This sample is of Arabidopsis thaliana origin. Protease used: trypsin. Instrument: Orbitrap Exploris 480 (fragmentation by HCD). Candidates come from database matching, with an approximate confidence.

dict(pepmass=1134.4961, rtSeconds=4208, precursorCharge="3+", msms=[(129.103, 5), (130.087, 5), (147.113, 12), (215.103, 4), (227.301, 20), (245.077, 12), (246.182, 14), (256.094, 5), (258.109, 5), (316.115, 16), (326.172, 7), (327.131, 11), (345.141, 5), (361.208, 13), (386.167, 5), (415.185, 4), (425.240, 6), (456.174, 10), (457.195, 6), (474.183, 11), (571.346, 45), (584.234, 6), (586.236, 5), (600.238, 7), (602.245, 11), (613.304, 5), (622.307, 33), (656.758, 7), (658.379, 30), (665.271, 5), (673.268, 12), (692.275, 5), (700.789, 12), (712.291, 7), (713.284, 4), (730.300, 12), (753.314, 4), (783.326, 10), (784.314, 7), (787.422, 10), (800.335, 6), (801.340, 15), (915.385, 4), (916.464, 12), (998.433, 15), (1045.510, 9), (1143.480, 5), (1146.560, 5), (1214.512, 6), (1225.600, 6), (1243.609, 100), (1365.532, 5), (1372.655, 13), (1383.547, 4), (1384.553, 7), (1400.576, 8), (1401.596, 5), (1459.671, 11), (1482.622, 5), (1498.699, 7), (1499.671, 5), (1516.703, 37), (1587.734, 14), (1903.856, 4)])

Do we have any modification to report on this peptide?
No, none.

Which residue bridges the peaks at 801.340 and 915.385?
Between the peaks lies a gap of 114.045, matching asparagine (N), for which the residue mass is 114.043.

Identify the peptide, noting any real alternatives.
ESQEQQANNNADAVDEAAGSEPTEEESPIDVK
P(correct): 99%

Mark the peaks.
1243.609 y11 | 571.346 y5 | 1516.703 y14 | 622.307 y11^2 | 658.379 y6 | 316.115 int. DEA | 801.340 b7 | 246.182 y2 | 1587.734 y15 | 1372.655 y12 | 361.208 y3 | 730.300 b6 | 673.268 int. PTEEES | 245.077 int. DE | 916.464 y8 | 147.113 y1 | 1459.671 y13 | 327.131 b3-H2O | 602.245 b5 | 474.183 b4 | 783.326 b7-H2O | 456.174 b4-H2O | 787.422 y7 | 1045.510 y9 | 1400.576 b13 | 326.172 int. PID | 712.291 b6-H2O | 784.314 b7-NH3 | 1498.699 y14-H2O | 1384.553 b13-NH3 M+1 | 584.234 b5-H2O | 1225.600 y11-H2O | 1214.512 b11 | 457.195 int. EPTE | 425.240 int. PIDV | 129.103 y1-H2O | 1143.480 b10 | 130.087 y1-NH3 | 386.167 int. QEQ | 1146.560 y10 | 1499.671 y14-NH3 | 1482.622 b14-NH3 | 586.236 int. PTEEE | 258.109 int. QE | 613.304 y11-H2O^2 | 345.141 b3 | 215.103 int. VD | 1383.547 b13-NH3 | 415.185 int. AVDE | 713.284 b6-NH3 | 915.385 b8

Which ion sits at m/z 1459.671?
Assignment for m/z 1459.671: y13, i.e. the last 13 residues (SEPTEEESPIDVK), charge 1+.

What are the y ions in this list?
y1, y2, y3, y5, y6, y7, y8, y9, y10, y11, y12, y13, y14 and y15.

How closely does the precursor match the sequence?
The error is +0.1 ppm relative to the theoretical m/z of 1134.4960.

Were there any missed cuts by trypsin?
None were missed.